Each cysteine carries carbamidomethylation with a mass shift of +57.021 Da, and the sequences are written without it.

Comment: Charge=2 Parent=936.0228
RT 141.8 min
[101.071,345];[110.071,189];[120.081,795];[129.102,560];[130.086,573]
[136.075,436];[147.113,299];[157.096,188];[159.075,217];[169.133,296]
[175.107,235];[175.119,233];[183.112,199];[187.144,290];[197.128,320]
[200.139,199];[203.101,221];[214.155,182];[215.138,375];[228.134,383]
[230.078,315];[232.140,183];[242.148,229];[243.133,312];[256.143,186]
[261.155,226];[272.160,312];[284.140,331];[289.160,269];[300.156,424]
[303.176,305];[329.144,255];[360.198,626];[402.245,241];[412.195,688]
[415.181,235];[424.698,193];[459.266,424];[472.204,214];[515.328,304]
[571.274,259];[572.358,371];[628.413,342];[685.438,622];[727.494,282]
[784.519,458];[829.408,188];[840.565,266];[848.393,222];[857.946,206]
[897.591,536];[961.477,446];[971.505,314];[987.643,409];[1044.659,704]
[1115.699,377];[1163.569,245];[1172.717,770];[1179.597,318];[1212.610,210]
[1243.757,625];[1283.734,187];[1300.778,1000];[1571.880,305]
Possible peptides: unidentified
Measured neutral mass: 1870.031 Da

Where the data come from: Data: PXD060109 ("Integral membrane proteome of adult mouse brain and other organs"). Origin (species): Mus musculus. Experimental condition: genotype: wild type; material: bladder; extract: integral membrane fraction (carbonate-extracted); time: adult. Digestion: trypsin.